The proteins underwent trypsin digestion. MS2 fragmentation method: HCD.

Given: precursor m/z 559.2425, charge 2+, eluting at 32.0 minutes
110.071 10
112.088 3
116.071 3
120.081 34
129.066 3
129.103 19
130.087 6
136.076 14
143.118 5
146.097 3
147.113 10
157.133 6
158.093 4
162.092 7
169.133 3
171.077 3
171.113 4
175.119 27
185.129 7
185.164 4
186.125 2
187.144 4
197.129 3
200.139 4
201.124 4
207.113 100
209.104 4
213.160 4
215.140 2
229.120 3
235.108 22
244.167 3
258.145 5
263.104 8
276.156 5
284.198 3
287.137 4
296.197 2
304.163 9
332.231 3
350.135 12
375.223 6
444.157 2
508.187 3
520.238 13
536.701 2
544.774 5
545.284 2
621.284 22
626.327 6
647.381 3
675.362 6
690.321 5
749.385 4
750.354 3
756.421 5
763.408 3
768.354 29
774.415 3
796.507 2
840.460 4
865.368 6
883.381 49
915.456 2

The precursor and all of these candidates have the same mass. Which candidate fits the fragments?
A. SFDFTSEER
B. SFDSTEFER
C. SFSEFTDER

A. In terms of matched b and y ions, the counts are 8 for A, 6 for B and 5 for C.

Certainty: 99%
Interpreted peaks: y_1 at 175.119, y_2 at 304.163, y_4 at 520.238, y_5 at 621.284, y_6 at 768.354, y_7 at 883.381, b_2 at 235.108, b_3 at 350.135, y_1-NH3 at 158.093, y_2-NH3 at 287.137, y_7-H2O at 865.368, a_2 at 207.113, int. FD at 263.104, imm(R-NH3) at 112.088, imm(F) at 120.081